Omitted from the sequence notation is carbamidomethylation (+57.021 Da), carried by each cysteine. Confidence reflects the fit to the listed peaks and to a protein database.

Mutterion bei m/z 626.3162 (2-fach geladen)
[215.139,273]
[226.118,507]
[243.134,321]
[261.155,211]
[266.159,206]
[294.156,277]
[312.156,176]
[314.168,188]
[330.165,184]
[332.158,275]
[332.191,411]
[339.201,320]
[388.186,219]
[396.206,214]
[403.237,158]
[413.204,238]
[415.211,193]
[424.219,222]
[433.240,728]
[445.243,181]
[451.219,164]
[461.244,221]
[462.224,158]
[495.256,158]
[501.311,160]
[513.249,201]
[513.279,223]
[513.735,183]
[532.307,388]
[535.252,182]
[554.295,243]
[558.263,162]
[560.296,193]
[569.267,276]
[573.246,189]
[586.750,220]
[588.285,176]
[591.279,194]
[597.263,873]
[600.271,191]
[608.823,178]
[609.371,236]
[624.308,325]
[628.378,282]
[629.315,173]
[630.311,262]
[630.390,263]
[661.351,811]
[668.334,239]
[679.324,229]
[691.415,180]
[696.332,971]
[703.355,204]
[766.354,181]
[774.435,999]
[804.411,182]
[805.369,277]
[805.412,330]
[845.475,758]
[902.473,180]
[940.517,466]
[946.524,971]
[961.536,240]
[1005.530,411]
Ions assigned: y3 (261.155); int(EVT-18) (312.156); int(ALE) (314.168); int(EVT) (330.165); y4 (332.191); y5 (433.240); y6 (532.307); b6 (591.279); y7 (661.351); y8 (774.435); y9 (845.475); y10 (946.524)
Peptide matches:
* SSMTALEVTAGGK (confidence 99%)
Modifications: none
Formula: C51H90N14O20S
Monoisotopic mass: 1250.6177 Da
Error: +0.2 ppm
Explained intensity: 31%
Cleavages seen: 8 of 12
Precursor neutral mass: 1250.618 Da
Order not shown by the fragments: S1-M3, G11-K13

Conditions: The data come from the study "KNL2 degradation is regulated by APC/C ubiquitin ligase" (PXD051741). The sample derives from Arabidopsis thaliana. Protein cleavage by trypsin. Acquired on maXis.